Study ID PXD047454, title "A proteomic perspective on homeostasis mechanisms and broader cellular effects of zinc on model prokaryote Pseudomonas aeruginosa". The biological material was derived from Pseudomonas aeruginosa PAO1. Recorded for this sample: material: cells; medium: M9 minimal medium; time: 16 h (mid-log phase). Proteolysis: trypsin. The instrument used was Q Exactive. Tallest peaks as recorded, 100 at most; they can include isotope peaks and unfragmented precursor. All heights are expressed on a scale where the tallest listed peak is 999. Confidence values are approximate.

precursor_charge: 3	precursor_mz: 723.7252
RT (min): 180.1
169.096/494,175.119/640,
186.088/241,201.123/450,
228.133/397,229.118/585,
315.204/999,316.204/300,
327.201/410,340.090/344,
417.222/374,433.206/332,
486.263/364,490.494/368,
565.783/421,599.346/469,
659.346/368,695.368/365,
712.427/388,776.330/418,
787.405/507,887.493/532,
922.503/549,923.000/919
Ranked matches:
1. IDPAFFRPAEVDVLLGNPAK - good
PTMs: none
Intensity explained: 45%
Cleavages seen: 6 of 19
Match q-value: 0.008
Source protein: GDP-mannose 4,6-dehydratase (gmd, Q51366)
Position in protein: 273-292
Protein's organism: Pseudomonas aeruginosa
Observed mass: 2168.154 Da
Fragment assignments: 315.20 [y3] | 486.26 [y5] | 599.35 [y6] | 712.43 [y7] | 922.50 [y17^2] | 229.12 [b2] | 201.12 [a2] | 316.20 [y3 M+1] | 923.00 [y17^2 M+1]